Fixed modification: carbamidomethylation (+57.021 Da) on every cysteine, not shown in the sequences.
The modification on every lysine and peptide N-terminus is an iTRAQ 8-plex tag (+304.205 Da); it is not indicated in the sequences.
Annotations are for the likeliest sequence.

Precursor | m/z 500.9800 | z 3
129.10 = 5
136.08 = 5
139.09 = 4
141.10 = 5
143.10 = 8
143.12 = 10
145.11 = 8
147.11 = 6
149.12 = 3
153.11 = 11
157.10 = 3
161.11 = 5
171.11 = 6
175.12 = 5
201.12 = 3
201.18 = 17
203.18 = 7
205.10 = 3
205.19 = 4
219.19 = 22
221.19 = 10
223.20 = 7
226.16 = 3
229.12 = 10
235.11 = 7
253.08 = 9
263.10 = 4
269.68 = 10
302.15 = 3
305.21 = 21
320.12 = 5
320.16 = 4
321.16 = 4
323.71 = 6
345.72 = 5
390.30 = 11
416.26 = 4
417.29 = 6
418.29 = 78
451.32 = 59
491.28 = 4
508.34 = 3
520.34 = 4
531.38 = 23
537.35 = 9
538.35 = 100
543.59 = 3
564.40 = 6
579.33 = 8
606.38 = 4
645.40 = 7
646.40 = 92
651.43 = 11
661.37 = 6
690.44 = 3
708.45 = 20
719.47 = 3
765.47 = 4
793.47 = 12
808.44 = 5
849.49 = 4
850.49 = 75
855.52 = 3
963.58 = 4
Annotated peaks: {"451.32": "y1 +K", "226.16": "y1++", "538.35": "y2 +S", "269.68": "y2++", "651.43": "y3 +L", "708.45": "y4 +G", "855.52": "y5 +F", "418.29": "b1 +I", "531.38": "b2 +I", "646.40": "b3 +D", "793.47": "b4 +F", "850.49": "b5 +G", "963.58": "b6 +L", "520.34": "y2-H2O", "690.44": "y4-H2O", "345.72": "y4-H2O++", "390.30": "a1", "765.47": "a4", "143.12": "internal GL-CO", "171.11": "internal GL", "201.12": "internal LS", "205.10": "internal FG", "229.12": "internal ID", "235.11": "internal DF-CO", "263.10": "internal DF", "320.12": "internal DFG", "305.21": "whole tag"}
Best match: IIDFGLSK
Chance of being right: 0.80
Next best: LIDFGLSK, probability 0.15
Mass alone cannot separate the I and L versions.

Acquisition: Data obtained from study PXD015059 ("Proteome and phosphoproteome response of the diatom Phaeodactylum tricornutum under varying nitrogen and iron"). The sample was sourced from Phaeodactylum tricornutum. The sample: material: cells. Digestion protease: trypsin. Run on LTQ Orbitrap Velos.